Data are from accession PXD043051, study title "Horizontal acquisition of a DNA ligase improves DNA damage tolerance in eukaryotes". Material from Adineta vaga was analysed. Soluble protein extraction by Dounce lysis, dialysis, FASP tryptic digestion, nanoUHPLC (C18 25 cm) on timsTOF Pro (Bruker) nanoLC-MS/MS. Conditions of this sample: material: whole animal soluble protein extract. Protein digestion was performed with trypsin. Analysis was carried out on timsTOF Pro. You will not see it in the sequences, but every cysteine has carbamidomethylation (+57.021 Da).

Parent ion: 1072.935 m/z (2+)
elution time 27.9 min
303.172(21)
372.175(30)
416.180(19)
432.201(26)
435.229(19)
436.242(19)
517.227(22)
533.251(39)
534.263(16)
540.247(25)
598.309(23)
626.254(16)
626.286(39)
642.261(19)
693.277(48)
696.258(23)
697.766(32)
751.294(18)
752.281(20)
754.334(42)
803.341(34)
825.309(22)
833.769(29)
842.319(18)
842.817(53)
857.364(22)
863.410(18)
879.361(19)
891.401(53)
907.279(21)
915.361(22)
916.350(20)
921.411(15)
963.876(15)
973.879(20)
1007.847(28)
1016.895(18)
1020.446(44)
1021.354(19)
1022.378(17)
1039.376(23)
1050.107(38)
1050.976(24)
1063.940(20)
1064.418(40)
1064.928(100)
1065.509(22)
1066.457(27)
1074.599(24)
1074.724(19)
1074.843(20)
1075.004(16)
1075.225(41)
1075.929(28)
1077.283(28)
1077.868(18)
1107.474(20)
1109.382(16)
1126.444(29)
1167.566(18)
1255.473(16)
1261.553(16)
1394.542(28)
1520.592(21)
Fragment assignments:
y3+	432.201
y4+	533.251
y5+	693.277
y11++	696.258
y14++	915.361
b5+	626.286
b6+	754.334
b7+	891.401
b8+	1020.446
b9+	1107.474
y6-H2O+	803.341
y8-NH3+	1021.354
y12-H2O++	751.294
y15-H2O++	963.876
a7+	863.410
p-H2O++	1063.940
p-NH3++	1064.418
p-NH3++ isotope	1064.928
ID: LSDFYQHESCGQCTPCR (firm, 99%)
Elemental formula: C87H129N27O31S3 | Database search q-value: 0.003 | Precursor neutral mass: 2143.855 Da | Order not fixed by the main ion series: L1-D3, F4-Y5, C10-Q12, P15-R17